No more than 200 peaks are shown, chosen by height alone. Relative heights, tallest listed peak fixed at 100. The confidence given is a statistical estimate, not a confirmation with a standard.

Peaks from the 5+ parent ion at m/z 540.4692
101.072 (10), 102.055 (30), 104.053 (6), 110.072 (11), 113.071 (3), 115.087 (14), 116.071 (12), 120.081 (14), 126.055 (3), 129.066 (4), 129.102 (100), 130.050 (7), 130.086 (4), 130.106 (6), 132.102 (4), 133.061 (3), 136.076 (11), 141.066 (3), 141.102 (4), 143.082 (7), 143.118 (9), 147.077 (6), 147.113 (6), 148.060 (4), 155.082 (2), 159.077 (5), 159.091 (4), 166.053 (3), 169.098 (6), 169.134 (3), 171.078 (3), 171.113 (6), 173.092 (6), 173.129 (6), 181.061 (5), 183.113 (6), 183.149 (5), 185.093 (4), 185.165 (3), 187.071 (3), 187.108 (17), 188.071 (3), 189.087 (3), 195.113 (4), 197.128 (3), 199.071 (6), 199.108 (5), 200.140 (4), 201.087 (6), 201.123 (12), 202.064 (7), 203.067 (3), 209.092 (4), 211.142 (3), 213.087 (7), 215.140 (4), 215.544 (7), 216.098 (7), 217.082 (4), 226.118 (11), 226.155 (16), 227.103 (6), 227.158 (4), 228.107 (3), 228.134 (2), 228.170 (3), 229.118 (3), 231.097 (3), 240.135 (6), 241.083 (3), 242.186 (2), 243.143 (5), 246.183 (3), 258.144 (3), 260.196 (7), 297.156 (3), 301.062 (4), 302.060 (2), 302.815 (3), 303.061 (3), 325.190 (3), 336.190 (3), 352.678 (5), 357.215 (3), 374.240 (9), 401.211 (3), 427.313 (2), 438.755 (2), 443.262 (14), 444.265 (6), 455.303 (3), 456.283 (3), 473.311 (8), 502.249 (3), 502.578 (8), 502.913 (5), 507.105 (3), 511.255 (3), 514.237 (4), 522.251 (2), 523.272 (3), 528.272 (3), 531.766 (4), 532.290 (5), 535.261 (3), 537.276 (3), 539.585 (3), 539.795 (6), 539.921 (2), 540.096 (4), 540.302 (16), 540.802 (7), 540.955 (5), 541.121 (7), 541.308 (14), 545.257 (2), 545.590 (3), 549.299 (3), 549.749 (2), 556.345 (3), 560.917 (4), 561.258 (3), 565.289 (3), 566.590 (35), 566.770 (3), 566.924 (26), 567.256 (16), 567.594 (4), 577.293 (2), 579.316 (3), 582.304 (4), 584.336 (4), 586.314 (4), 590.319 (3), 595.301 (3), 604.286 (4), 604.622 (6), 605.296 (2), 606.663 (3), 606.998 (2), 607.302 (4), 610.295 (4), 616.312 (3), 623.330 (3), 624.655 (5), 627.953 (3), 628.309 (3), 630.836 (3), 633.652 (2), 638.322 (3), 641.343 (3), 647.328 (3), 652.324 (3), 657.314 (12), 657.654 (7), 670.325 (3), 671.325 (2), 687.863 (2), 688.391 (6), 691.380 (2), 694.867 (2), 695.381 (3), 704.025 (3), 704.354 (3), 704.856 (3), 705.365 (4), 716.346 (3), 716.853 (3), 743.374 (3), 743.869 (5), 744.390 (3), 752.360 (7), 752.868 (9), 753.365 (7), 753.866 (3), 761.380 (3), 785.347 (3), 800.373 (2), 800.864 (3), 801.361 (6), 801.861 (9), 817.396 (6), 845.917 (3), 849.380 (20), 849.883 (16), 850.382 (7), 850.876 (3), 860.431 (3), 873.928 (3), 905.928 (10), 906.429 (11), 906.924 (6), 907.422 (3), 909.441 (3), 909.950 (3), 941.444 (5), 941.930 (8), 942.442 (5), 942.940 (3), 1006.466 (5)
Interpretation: KVQHEM[Oxidation]EEAQERADIAESQVNKL, 90%
Calculated mass: 2697.3028 Da
Share of listed intensity explained: 25%
Precursor neutral mass: 2697.310 Da
Peak annotations:
132.102: y_1 +L
260.196: y_2 +K
374.240: y_3 +N
473.311: y_4 +V
688.391: y_6 +SQ
228.170: b_2 +KV
514.237: b_8++
549.749: b_9++ +A
849.380: b_14++
566.590: b_14+++
905.928: b_15++ +I
604.286: b_15+++
941.444: b_16++ +A
627.953: b_16+++
242.186: y_2-H2O
357.215: y_3-NH3
456.283: y_4-NH3
584.336: y_5-NH3
336.190: y_6-NH3++
211.142: b_2-NH3
705.365: b_6-CH4SO
101.072: imm Q
102.055: imm E
104.053: imm M
110.072: imm H
566.924: b_14+++ isotope
567.256: b_14+++ 2nd isotope
567.594: b_14+++ 3rd isotope
604.622: b_15+++ isotope
849.883: b_14++ isotope
850.382: b_14++ 2nd isotope
906.429: b_15++ isotope
906.924: b_15++ 2nd isotope
907.422: b_15++ 3rd isotope

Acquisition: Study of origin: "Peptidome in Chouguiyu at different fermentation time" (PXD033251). The sample was taken from Siniperca chuatsi. Conditions of this sample: material: fermented fish (Chouguiyu); treatment: spontaneous fermentation; time: 8 days fermentation; extract: peptide extract (0.01 M HCl, ethanol deproteinised). A protease was not used on the sample before the peptides were measured. Instrument: Q Exactive HF; fragmentation: HCD.